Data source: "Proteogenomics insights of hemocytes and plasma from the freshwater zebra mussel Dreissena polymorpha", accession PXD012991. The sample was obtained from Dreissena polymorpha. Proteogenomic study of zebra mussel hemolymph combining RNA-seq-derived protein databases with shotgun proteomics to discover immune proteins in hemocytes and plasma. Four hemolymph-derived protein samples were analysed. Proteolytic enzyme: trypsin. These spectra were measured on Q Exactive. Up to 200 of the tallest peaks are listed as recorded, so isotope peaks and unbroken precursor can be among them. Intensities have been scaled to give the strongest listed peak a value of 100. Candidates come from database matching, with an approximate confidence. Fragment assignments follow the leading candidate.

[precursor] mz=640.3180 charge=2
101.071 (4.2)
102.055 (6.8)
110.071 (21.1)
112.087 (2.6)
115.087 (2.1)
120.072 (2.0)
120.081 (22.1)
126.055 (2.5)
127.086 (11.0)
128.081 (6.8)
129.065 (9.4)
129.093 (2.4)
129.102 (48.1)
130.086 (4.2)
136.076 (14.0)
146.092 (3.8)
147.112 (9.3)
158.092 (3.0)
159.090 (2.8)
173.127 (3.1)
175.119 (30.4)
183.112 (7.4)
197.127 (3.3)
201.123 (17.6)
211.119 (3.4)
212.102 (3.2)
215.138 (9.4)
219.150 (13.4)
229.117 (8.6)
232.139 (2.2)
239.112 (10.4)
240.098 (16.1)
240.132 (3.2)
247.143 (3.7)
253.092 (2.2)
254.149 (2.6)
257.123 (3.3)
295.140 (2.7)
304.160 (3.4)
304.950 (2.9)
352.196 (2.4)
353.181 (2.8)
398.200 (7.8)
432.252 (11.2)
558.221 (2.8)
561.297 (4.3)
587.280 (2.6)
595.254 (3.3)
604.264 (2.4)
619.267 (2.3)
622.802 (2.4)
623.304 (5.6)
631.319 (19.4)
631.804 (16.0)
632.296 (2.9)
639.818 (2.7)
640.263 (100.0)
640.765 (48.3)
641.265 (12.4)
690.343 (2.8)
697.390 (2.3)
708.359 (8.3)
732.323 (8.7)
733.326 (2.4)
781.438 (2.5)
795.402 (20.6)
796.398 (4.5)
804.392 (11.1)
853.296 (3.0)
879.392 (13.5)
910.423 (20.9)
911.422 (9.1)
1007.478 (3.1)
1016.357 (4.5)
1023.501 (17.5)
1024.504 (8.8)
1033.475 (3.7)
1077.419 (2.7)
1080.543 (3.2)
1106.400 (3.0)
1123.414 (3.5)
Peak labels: 175.119 y1 +R, 304.160 y2 +E, 432.252 y3 +K, 561.297 y4 +E, 708.359 y5 +F, 795.402 y6 +S, 398.200 y6²⁺, 910.423 y7 +D, 1023.501 y8 +L, 257.123 b2 +QQ, 158.092 y1-NH3, 690.343 y5-H2O, 239.112 b2-H2O, 240.098 b2-NH3, 352.196 b3-H2O, 353.181 b3-NH3, 101.071 a1, 631.319 prec-H2O²⁺, 631.804 prec-NH3²⁺, 201.123 int. LD-CO, 229.117 int. LD, 102.055 E immonium, 112.087 R-NH3 immonium, 120.081 F immonium, 796.398 y6 M+1, 911.422 y7 M+1, 1024.504 y8 M+1
Peptide: QQLDSFEKER (0.99)
Modifications: none; Calculated monoisotopic mass: 1278.6204 Da; Explained intensity: 38%; Observed mass: 1278.621 Da; Residues whose order the peaks leave open: none